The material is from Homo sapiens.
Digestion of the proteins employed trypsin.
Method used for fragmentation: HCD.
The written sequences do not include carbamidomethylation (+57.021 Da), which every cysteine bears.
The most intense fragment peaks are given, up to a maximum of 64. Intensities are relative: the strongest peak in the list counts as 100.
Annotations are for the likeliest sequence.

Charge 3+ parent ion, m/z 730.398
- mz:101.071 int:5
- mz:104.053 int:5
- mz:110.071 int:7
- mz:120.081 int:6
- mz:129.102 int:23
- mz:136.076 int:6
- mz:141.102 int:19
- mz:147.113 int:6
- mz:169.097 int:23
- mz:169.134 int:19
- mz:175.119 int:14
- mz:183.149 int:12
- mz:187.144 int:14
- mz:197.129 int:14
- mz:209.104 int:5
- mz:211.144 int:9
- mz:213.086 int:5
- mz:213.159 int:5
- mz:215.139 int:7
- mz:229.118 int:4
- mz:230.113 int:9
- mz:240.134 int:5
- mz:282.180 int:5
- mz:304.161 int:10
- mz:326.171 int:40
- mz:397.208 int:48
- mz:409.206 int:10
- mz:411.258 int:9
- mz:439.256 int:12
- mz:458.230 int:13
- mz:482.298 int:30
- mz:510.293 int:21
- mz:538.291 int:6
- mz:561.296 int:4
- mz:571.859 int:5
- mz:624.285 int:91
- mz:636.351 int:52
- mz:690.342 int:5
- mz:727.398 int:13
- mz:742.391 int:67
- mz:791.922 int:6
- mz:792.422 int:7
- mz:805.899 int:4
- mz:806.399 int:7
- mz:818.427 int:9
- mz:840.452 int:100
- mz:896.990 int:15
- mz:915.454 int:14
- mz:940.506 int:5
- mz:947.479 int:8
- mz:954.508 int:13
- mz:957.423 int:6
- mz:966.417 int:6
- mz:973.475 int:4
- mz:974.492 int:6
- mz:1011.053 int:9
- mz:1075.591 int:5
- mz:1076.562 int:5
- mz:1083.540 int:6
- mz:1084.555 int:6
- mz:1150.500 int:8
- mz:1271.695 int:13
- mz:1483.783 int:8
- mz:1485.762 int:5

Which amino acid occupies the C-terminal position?
That is arginine (R).

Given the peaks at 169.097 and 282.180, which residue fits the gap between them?
Gap: 113.083 | Match: leucine or isoleucine (L/I) | Residue mass: 113.084

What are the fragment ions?
175.119 [y1 +R], 304.161 [y2 +E], 561.296 [y4 +KE], 690.342 [y5 +E], 947.479 [y7 +EK], 538.291 [y8(2+) +K], 1271.695 [y10 +PV], 636.351 [y10(2+)], 1483.783 [y12 +PD], 742.391 [y12(2+)], 791.922 [y13(2+) +V], 840.452 [y14(2+) +P], 896.990 [y15(2+) +I], 954.508 [y16(2+) +D], 1011.053 [y17(2+) +L], 169.097 [b2 +AP], 282.180 [b3 +L], 397.208 [b4 +D], 510.293 [b5 +I], 141.102 [a2], 482.298 [a5], 169.134 [internal PV-28], 183.149 [internal PL-28], 197.129 [internal PV], 211.144 [internal PL], 213.086 [internal PD], 229.118 [internal LD], 326.171 [internal PLD], 409.206 [internal PVPD], 439.256 [internal PLDI], 792.422 [y13(2+) 13C]

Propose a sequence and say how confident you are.
APLDIPVPDPVKEKEKEER, probability 99%

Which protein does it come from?
Proteasome activator complex subunit 1 (PSME1, Q06323), residues 59 to 77.

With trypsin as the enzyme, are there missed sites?
Count: 3. Location: after K12, K14 and K16.